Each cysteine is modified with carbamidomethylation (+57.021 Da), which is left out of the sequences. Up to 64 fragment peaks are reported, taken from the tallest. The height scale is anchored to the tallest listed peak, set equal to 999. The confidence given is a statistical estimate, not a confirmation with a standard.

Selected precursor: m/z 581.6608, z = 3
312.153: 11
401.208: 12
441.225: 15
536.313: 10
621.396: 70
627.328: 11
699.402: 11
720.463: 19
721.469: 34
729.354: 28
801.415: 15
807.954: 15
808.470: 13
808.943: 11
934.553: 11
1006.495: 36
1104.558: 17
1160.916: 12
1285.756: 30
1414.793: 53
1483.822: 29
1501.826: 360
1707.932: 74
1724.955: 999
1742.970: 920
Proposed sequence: QISEK[+86.0368]HDVVFLITK, probability 0.90
Chemical formula: C80H131N19O24 | Error: -0.5 ppm | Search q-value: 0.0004 | Measured neutral mass: 1741.961 Da | Termini: one end was not made by the enzyme
Fragment assignments: 621.396 [y5]; 720.463 [y6]; 934.553 [y8]; 536.313 [y9²⁺]; 1285.756 [y10]; 1414.793 [y11]; 1501.826 [y12]; 807.954 [y13²⁺]; 1483.822 [y12-H2O]; 312.153 [b3-NH3]; 1104.558 [b9-H2O]; 1742.970 [p]

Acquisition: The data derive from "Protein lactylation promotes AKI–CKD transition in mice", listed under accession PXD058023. Material from Mus musculus was analysed. Sample conditions: material: kidney. Proteins were cut into peptides with trypsin. MS instrument: timsTOF Pro. The peak lists were processed by MaxQuant, which moves fragments of known charge to their 1+ m/z.